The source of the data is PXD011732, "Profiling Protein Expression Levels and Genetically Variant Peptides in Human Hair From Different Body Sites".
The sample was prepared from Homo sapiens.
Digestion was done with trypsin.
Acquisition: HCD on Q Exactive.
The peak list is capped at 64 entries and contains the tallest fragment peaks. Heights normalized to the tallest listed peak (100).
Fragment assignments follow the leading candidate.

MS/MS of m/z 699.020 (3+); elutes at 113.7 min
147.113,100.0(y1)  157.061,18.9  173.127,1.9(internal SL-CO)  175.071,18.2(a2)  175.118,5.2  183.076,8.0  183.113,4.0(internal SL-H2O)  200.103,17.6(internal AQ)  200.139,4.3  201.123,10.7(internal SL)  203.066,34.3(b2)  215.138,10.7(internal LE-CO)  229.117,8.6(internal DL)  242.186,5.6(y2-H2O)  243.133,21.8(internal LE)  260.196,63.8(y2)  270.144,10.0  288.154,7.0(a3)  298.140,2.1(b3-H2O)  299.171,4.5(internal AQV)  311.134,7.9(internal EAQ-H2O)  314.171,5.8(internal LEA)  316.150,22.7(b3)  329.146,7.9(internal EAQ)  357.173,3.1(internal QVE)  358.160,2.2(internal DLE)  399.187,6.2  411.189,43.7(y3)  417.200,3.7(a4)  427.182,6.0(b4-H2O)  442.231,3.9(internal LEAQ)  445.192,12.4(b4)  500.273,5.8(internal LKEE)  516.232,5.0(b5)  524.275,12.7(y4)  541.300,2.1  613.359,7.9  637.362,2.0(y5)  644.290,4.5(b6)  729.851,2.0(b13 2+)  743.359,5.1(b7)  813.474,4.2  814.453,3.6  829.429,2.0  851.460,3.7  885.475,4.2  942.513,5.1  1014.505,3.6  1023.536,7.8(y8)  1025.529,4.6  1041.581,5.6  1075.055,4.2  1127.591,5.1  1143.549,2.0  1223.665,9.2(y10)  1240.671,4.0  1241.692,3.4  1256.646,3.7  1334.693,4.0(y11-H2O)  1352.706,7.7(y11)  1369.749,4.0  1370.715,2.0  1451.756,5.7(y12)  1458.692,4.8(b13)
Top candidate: SDLEAQVESLKEELLC(triox)LK
Assignment confidence: 45%
Alternatives: SDLEAQVESLKEELIC(triox)LK [45%]
Mass alone cannot separate the I and L versions.
Precursor neutral mass: 2094.038 Da